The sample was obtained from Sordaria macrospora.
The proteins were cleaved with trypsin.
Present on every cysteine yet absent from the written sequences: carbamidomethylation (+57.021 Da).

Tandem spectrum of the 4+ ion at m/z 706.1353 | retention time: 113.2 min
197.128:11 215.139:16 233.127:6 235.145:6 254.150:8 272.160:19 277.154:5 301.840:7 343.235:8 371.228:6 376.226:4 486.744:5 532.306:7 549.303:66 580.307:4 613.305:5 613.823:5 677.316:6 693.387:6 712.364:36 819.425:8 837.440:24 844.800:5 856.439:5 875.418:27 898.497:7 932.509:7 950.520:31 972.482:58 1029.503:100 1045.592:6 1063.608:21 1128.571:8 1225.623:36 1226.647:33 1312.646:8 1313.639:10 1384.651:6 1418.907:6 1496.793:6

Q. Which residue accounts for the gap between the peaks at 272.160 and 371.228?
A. The spacing comes out at 99.068. That corresponds to valine (V), residue mass 99.068.

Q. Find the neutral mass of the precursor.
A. 2820.512 Da = 4 × (m/z − 1.00728).

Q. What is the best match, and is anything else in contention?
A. TLGVGPPGSALLYVIASPVGPYYPTGFK
Probability: 99%
Also possible: none in contention

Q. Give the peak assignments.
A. y5 = 549.303 | y6 = 712.364 | y7 = 875.418 | y8 = 972.482 | y8^2 = 486.744 | y9 = 1029.503 | y10 = 1128.571 | y11 = 1225.623 | y12 = 1312.646 | y14 = 1496.793 | b2 = 215.139 | b3 = 272.160 | b4 = 371.228 | b10 = 837.440 | b11 = 950.520 | b12 = 1063.608 | y2-NH3 = 277.154 | b2-H2O = 197.128 | b3-H2O = 254.150 | b10-H2O = 819.425 | b11-H2O = 932.509 | b12-H2O = 1045.592 | a4 = 343.235 | y12+i = 1313.639